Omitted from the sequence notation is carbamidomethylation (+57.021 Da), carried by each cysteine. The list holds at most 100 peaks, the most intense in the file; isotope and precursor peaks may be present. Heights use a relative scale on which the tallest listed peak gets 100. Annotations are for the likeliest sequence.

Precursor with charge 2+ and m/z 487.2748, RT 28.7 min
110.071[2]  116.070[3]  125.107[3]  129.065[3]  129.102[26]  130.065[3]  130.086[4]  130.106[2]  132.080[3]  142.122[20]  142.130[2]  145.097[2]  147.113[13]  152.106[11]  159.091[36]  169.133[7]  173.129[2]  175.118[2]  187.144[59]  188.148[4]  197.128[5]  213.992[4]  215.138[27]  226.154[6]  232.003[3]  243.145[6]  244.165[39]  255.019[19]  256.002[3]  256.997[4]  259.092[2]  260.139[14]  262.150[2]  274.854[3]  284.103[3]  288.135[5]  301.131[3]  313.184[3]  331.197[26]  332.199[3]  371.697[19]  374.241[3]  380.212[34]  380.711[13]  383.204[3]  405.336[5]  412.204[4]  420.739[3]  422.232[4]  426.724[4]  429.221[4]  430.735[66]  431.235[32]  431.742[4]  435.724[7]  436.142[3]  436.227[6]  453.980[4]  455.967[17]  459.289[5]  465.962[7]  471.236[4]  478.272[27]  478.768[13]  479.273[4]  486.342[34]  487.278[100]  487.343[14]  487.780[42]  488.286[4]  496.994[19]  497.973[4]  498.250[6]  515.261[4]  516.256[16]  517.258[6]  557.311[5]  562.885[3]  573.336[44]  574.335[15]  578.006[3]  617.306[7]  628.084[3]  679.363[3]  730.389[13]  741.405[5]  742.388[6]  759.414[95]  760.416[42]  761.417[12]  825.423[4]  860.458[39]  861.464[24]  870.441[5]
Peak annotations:
m/z 147.113: y1 +K
m/z 244.165: y2 +P
m/z 331.197: y3 +S
m/z 459.289: y4 +K
m/z 573.336: y5 +N
m/z 759.414: y6 +W
m/z 380.212: y6 2+
m/z 860.458: y7 +T
m/z 430.735: y7 2+
m/z 215.138: b2 +LT
m/z 515.261: b4 +WN
m/z 730.389: b6 +KS
m/z 129.102: y1-H2O
m/z 130.086: y1-NH3
m/z 226.154: y2-H2O
m/z 313.184: y3-H2O
m/z 741.405: y6-H2O
m/z 742.388: y6-NH3
m/z 371.697: y6-NH3 2+
m/z 197.128: b2-H2O
m/z 383.204: b3-H2O
m/z 187.144: a2
m/z 478.272: parent-H2O 2+
m/z 487.278: parent 2+
m/z 243.145: int. NK
m/z 260.139: int. TW-CO
m/z 288.135: int. TW
m/z 301.131: int. WN
m/z 429.221: int. WNK
m/z 516.256: int. WNKS
m/z 159.091: imm(W)
m/z 130.106: y1-H2O M+1
m/z 188.148: a2 M+1
m/z 332.199: y3 M+1
m/z 380.711: y6 2+ M+1
m/z 431.235: y7 2+ M+1
m/z 487.780: parent 2+ M+1
m/z 488.286: parent 2+ M+2
m/z 517.258: int. WNKS M+1
m/z 574.335: y5 M+1
m/z 760.416: y6 M+1
m/z 761.417: y6 M+2
m/z 861.464: y7 M+1
Peptide: LTWNKSPK, confident, 99%
Modifications: none
Monoisotopic mass: 972.5393 Da
Error: -4.3 ppm
Intensity explained: 76%
Cleavages seen: 7 of 7
Source protein: NAD kinase (NADK, O95544)
Measured neutral mass: 972.535 Da

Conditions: Species sampled: Homo sapiens. Enzymatic digestion was performed using trypsin. MS/MS fragmentation: HCD.